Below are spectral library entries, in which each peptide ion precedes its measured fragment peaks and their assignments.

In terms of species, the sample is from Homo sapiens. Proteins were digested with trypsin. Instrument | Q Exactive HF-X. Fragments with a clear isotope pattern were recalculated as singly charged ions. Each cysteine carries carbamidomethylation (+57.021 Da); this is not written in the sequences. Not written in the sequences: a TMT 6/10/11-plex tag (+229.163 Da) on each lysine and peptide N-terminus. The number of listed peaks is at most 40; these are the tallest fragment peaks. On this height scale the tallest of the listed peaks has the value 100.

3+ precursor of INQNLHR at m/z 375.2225
101.071(7) "immonium Q"
110.071(38) "immonium H"
112.087(9) "immonium R-NH3"
116.071(8)
120.081(8)
136.076(10)
158.092(12) "y1-NH3"
175.119(55) "y1"
213.517(6)
227.103(4)
230.170(32) "intact tag"
249.098(4)
269.126(6)
273.212(4)
276.135(4)
288.004(8)
301.207(16)
312.178(17) "y2"
315.259(9) "a1"
328.173(5)
343.254(17) "b1"
358.067(7)
403.230(4)
420.281(6)
425.262(7) "y3"
433.297(8)
448.276(19)
457.298(14) "b2"
465.302(6)
474.324(8)
521.282(5)
576.333(7)
585.356(6) "b3"
590.264(4)
592.316(29)
595.329(23)
750.446(100)
860.524(8)
872.574(6)
900.569(5)
Confidence: secure, 98%

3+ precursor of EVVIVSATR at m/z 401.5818
102.138(5)
107.335(5)
110.071(11)
116.429(5)
124.317(5)
156.358(5)
158.793(6)
159.092(13)
175.119(33) "y1"
176.194(5)
185.165(6)
185.617(5)
214.111(8)
227.189(6)
230.170(41) "intact tag"
259.140(17) "y2-NH3"
276.167(6) "y2"
327.969(5)
347.203(14) "y3"
359.213(39) "b1"
364.781(6)
376.276(28)
377.085(6)
406.219(14)
406.239(12)
410.702(6)
430.286(14) "a2"
434.236(68) "y4"
455.538(6)
458.281(100) "b2"
533.304(35) "y5"
557.349(91) "b3"
670.433(13) "b4"
684.894(7)
692.328(7)
746.812(6)
1072.868(7)
1209.087(6)
Confidence: secure, 99%

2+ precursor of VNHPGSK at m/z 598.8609
110.071(9) "immonium H"
112.087(2)
157.133(2)
158.093(2)
173.150(2)
175.119(7)
188.160(2)
214.630(3)
224.114(2) "NH-CO internal"
230.170(34) "intact tag"
235.083(2)
235.119(2) "HP internal"
248.181(2)
252.109(4) "NH internal"
289.162(3)
301.243(9) "a1"
329.238(14) "b1"
346.266(2)
376.275(5) "y1"
415.287(3) "a2"
443.282(24) "b2"
461.259(5)
463.307(4) "y2"
520.329(7) "y3"
552.346(21) "a3"
580.341(20) "b3"
589.857(2) "p-H2O++"
617.382(73) "y4"
736.430(2) "y5-H2O"
754.441(4) "y5"
851.452(2) "y6-NH3"
868.485(8) "y6"
967.553(2)
1021.563(4)
1024.572(3)
1040.593(41)
1089.575(6)
1132.564(10)
1179.689(8)
1196.716(100) "p"
Confidence: secure, 99%

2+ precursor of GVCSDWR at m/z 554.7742
110.071(4)
112.050(8)
112.087(4) "immonium R-NH3"
115.087(2)
116.071(2)
120.081(2)
136.062(4)
136.076(3)
152.057(3)
158.092(8) "y1-NH3"
159.092(16) "immonium W"
173.150(2)
175.119(29) "y1"
186.153(3)
213.185(3)
230.170(21) "intact tag"
287.192(7) "b1"
299.150(4)
327.145(7)
344.171(10) "y2-NH3"
344.213(2)
358.265(6) "a2"
361.198(100) "y2"
376.276(2)
386.260(9) "b2"
476.797(3)
546.290(5) "b3"
605.328(3) "a4"
621.327(2)
633.323(4) "b4"
676.365(8)
748.350(50) "b5"
936.400(3)
950.492(2)
951.495(5)
953.425(21)
953.497(6)
1044.646(6)
1080.626(3)
1108.541(22) "p"
Confidence: secure, 98%